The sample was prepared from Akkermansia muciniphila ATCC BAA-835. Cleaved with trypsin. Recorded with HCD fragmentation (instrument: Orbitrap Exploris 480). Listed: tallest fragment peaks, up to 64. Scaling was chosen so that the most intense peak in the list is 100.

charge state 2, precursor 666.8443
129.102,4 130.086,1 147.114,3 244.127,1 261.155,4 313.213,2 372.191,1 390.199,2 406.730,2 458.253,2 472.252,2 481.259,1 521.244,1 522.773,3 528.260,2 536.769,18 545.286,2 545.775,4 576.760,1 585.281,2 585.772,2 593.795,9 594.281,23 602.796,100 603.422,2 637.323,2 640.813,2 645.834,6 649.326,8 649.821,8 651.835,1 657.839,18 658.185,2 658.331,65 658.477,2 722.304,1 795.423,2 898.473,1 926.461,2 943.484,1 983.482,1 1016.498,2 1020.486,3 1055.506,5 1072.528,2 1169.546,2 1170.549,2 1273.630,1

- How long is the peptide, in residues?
  The peptide has 11 residues.

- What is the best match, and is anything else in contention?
  RRGQISNMENK
Conf.: 99%
Also possible: none close

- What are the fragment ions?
  129.102 → y1-H2O+
130.086 → y1-NH3+
147.114 → y1+
244.127 → y2-NH3+
261.155 → y2+
313.213 → b2+
372.191 → y3-H2O+
390.199 → y3+
406.730 → b7++
472.252 → b8++
481.259 → b4-NH3+
521.244 → y4+
528.260 → b9-NH3++
536.769 → b9++
585.281 → b10-NH3++
593.795 → b10++
657.839 → prec-H2O++
658.331 → prec-NH3++
722.304 → y6+
795.423 → b7-NH3+
926.461 → b8-NH3+
943.484 → b8+
1020.486 → y9+
1055.506 → b9-NH3+
1072.528 → b9+
1169.546 → b10-NH3+
1170.549 → b10-NH3+ isotope